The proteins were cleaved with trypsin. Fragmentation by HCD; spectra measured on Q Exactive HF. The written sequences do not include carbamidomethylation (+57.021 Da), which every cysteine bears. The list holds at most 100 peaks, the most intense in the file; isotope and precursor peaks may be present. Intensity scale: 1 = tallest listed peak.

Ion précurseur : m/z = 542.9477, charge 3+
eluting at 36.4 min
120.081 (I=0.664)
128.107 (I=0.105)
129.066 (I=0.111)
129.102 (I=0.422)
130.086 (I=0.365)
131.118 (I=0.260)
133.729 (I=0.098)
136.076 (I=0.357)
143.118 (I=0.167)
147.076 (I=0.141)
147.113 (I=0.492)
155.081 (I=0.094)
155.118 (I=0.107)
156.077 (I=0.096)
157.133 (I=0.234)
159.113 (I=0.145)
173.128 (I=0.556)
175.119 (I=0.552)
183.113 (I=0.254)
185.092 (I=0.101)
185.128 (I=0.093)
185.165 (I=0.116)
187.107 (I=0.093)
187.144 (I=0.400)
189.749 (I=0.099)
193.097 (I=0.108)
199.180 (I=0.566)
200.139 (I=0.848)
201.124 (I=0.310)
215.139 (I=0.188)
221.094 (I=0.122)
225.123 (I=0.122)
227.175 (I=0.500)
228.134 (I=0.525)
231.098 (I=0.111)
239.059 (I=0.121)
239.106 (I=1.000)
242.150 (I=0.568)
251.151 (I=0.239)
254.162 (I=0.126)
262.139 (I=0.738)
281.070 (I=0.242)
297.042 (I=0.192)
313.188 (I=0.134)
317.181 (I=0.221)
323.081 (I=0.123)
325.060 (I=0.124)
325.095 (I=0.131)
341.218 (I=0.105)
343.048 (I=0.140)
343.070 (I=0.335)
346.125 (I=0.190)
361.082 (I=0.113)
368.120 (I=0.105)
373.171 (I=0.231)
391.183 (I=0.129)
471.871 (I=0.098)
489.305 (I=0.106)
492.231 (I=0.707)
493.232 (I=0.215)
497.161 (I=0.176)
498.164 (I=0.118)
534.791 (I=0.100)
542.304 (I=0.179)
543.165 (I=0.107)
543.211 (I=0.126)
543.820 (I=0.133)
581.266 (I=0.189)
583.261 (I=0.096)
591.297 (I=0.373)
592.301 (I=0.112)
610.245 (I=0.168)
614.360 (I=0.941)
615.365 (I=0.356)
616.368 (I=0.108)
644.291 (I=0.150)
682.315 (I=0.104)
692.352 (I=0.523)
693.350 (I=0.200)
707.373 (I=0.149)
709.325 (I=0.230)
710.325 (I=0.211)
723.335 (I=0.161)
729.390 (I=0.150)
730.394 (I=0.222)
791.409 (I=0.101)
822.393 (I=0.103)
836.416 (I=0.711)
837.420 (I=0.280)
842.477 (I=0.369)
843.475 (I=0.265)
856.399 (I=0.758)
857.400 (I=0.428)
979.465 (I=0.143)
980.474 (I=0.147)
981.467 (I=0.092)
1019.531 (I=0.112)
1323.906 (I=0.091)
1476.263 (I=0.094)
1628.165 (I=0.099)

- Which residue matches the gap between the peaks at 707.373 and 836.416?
  Measured gap 129.043 versus residue mass 129.043: a match to glutamate (E).

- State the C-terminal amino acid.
  Lysine (K)

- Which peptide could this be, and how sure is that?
  #1 LILHDDEVTVTEDK (confidence 99%)

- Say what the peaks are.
    262.14 y2
  836.42 b7
  492.23 y4
  199.18 a2
  692.35 y6
  227.18 b2
  147.11 y1
  129.10 y1-H2O
  591.30 y5
  130.09 y1-NH3
  837.42 b7+i
  373.17 y3-H2O
  493.23 y4+i
  693.35 y6+i
  346.13 int. TED
  497.16 int. HDDE
  644.29 y11^2
  707.37 b6
  391.18 y3
  498.16 int. HDDE+i
  592.30 y5+i
  368.12 int. HDD
  791.41 y7

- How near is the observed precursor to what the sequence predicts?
  The mass error is +4.0 ppm, as the calculated m/z is 542.9456.